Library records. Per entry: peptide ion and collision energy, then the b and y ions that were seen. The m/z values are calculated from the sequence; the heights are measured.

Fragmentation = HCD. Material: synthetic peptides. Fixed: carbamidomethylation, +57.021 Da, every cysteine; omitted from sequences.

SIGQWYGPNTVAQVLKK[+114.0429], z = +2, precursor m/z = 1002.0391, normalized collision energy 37
201.123 920 = b2, 258.145 170 = b3, 261.156 690 = y1
386.203 210 = b4, 389.251 1000 = y2, 502.335 480 = y3
572.283 200 = b5, 601.403 230 = y4, 729.462 140 = y5
735.346 70 = b6, 800.499 340 = y6, 899.567 60 = y7
1211.711 160 = y10, 1268.732 280 = y11, 1431.795 150 = y12

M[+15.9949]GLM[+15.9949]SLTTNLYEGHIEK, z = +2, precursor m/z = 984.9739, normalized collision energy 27
147.113 42 = y1, 205.064 167 = b2, 276.155 125 = y2
318.148 542 = b3, 389.239 125 = y3, 465.184 417 = b4
526.298 167 = y4, 552.216 125 = b5, 583.320 417 = y5
665.300 167 = b6, 712.362 292 = y6, 766.347 83 = b7
790.858 42 = b14 2+, 826.403 208 = y14 2+, 847.400 83 = b15 2+
875.426 417 = y7, 882.945 83 = y15 2+, 911.456 42 = y16 2+
988.510 208 = y8, 1094.522 125 = b10, 1102.553 375 = y9
1203.600 542 = y10, 1304.648 1000 = y11, 1386.628 42 = b12
1417.732 292 = y12, 1504.764 500 = y13, 1651.800 250 = y14

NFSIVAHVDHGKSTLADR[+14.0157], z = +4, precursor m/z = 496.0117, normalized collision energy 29
189.135 160 = y1, 262.119 200 = b2, 304.162 20 = y2
349.151 30 = b3, 375.199 190 = y3, 402.732 20 = y7 2+
404.883 20 = y11 3+, 431.243 50 = y8 2+, 450.569 300 = y12 3+
474.248 500 = y13 3+, 488.283 170 = y4, 492.251 30 = b9 2+
499.773 440 = y9 2+, 507.271 650 = y14 3+, 544.965 550 = y15 3+
557.286 170 = y10 2+, 573.976 1000 = y16 3+, 589.330 150 = y5
598.304 20 = b17 3+, 606.820 320 = y11 2+, 622.999 150 = y17 3+
675.350 490 = y12 2+, 676.362 380 = y6, 710.868 700 = y13 2+
760.402 720 = y14 2+, 804.457 20 = y7, 816.944 50 = y15 2+
860.460 30 = y16 2+, 861.479 100 = y8, 998.538 90 = y9
1113.565 20 = y10

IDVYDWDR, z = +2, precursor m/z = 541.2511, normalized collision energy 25
175.119 60 = y1, 229.118 700 = b2, 290.146 40 = y2
328.187 240 = b3, 377.661 20 = y5 2+, 427.196 120 = y6 2+
476.225 200 = y3, 491.250 20 = b4, 591.252 510 = y4
606.277 20 = b5, 754.315 1000 = y5, 853.384 930 = y6
968.411 730 = y7

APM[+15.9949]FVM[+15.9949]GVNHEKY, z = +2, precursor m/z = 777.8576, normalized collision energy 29
169.097 300 = b2, 182.081 20 = y1, 310.176 730 = y2
316.133 250 = b3, 395.198 100 = y6 2+, 439.219 210 = y3
463.201 410 = b4, 497.227 10 = y8 2+, 546.761 40 = y9 2+
558.752 90 = b10 2+, 562.269 340 = b5, 576.278 330 = y4
620.295 260 = y10 2+, 623.273 170 = b11 2+, 687.321 360 = b12 2+
690.321 370 = y5, 693.813 230 = y11 2+, 709.305 130 = b6
742.339 1000 = y12 2+, 766.326 60 = b7, 789.389 70 = y6
846.410 510 = y7, 865.395 70 = b8, 979.438 60 = b9
993.446 570 = y8, 1092.514 370 = y9, 1116.496 70 = b10
1239.583 410 = y10, 1245.539 80 = b11, 1386.618 170 = y11

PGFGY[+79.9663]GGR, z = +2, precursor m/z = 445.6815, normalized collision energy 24
155.081 360 = b2, 175.119 30 = y1, 289.162 50 = y3
302.150 120 = b3, 359.171 30 = b4, 368.644 160 = y6 2+
397.155 20 = y7 2+, 532.192 80 = y4, 589.213 520 = y5
602.201 30 = b5, 716.244 10 = b7, 736.281 530 = y6
793.303 1000 = y7

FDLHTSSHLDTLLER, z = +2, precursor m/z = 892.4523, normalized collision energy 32
175.119 330 = y1, 263.103 110 = b2, 304.162 90 = y2
417.246 100 = y3, 513.246 290 = b4, 530.330 40 = y4
542.293 40 = y9 2+, 614.293 210 = b5, 631.377 520 = y5
636.333 140 = y11 2+, 684.333 50 = b12 2+, 701.325 60 = b6
704.863 590 = y12 2+, 746.404 200 = y6, 761.405 530 = y13 2+
788.357 50 = b7, 818.918 120 = y14 2+, 859.488 250 = y7
925.416 50 = b8, 996.547 360 = y8, 1038.500 40 = b9
1083.579 370 = y9, 1153.527 110 = b10, 1170.611 720 = y10
1271.659 1000 = y11, 1408.718 90 = y12, 1609.786 40 = b14

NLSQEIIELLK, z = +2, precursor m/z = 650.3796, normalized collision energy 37
147.113 430 = y1, 228.134 1000 = b2, 260.197 430 = y2
315.166 150 = b3, 364.749 10 = y6 2+, 373.281 440 = y3
502.324 570 = y4, 615.408 560 = y5, 685.352 20 = b6
728.492 330 = y6, 857.534 340 = y7, 985.593 150 = y8
1072.625 580 = y9, 1185.709 10 = y10

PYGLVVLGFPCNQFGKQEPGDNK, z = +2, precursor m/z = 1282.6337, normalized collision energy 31
261.123 210 = b2, 261.156 280 = y2, 318.145 790 = b3
431.229 1000 = b4, 530.257 810 = y5, 530.297 820 = b5
629.366 700 = b6, 659.299 130 = y6, 742.450 210 = b7
787.358 90 = y7, 799.471 210 = b8, 915.453 110 = y8
946.540 150 = b9, 972.474 250 = y9, 1119.543 90 = y10
1618.728 400 = y14, 1822.818 130 = y16

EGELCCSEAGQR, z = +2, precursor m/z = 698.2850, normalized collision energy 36
175.119 150 = y1, 187.071 140 = b2, 303.178 30 = y2
316.114 320 = b3, 360.199 220 = y3, 429.198 20 = b4
431.236 360 = y4, 484.190 70 = y8 2+, 560.279 170 = y5
647.311 530 = y6, 807.341 920 = y7, 967.372 1000 = y8
1080.456 290 = y9, 1209.499 20 = y10

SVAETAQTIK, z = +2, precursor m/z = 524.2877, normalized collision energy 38
147.113 1000 = y1, 187.108 929 = b2, 258.145 214 = b3
260.197 179 = y2, 361.245 357 = y3, 489.303 143 = y4
560.340 214 = y5, 661.388 393 = y6, 687.331 36 = b7
790.430 179 = y7, 861.468 500 = y8

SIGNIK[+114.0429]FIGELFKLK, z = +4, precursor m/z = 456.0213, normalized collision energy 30
147.113 110 = y1, 201.123 280 = b2, 258.145 30 = b3
260.197 110 = y2, 268.184 20 = y4 2+, 324.726 110 = y5 2+
372.188 80 = b4, 388.292 120 = y3, 389.247 70 = y6 2+
417.758 230 = y7 2+, 446.271 50 = y10 3+, 474.300 180 = y8 2+
483.966 20 = y11 3+, 485.272 120 = b5, 521.980 120 = y12 3+
535.360 360 = y4, 540.987 60 = y13 3+, 547.834 290 = y9 2+
648.444 270 = y5, 668.903 290 = y10 2+, 725.445 170 = y11 2+
727.410 30 = b6, 777.487 130 = y6, 834.508 1000 = y7
947.592 160 = y8, 1094.661 90 = y9

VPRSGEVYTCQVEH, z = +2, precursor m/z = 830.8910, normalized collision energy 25
156.077 1000 = y1, 285.119 450 = y2, 353.230 40 = b3
384.188 140 = y3, 512.246 50 = y4, 626.326 110 = b6
639.301 230 = b11 2+, 672.277 80 = y5, 688.835 140 = b12 2+
725.394 150 = b7, 732.830 80 = y12 2+, 753.356 240 = b13 2+
773.325 120 = y6, 781.357 170 = y13 2+, 888.457 180 = b8
936.388 120 = y7, 989.505 120 = b9, 1035.456 40 = y8
1149.536 80 = b10, 1277.594 180 = b11, 1308.552 50 = y11
1376.663 450 = b12, 1505.705 700 = b13